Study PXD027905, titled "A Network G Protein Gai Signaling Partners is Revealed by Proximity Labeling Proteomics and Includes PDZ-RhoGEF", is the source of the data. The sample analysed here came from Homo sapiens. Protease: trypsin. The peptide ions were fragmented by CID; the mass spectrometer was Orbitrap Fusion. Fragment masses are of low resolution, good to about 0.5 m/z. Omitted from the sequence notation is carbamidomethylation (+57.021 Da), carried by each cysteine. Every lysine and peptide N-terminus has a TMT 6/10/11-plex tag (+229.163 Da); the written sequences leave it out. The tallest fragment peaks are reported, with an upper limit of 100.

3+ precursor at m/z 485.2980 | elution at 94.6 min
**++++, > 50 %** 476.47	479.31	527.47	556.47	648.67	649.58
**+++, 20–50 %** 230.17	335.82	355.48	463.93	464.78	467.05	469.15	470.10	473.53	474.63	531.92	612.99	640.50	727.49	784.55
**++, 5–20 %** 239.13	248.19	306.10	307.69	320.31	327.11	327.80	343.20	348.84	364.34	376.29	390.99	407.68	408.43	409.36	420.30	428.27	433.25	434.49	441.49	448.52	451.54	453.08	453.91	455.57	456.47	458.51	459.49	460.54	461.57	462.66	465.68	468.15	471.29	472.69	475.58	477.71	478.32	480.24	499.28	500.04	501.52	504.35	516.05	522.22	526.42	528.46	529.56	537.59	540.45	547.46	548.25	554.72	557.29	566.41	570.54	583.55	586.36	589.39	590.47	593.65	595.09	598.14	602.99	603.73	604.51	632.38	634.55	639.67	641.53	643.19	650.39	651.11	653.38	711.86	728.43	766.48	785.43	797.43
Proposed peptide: LLALSGPGGGR[+14.0157]GR, probability 70%; or LLALSGPGGGRGR[+14.0157], probability 10%
Organism: Homo sapiens
Fragment matches for the leading candidate: parent-H2O+++ at 479.31; b3 at 527.47; y12++ at 556.47; b4 or b12++ at 640.50; y7++ at 335.82; y8 or b5 at 727.49; b6 at 784.55; b2 at 456.47; y8++ or b5++ at 364.34; b3 isotope at 528.46; b7++ at 441.49; b6 isotope at 785.43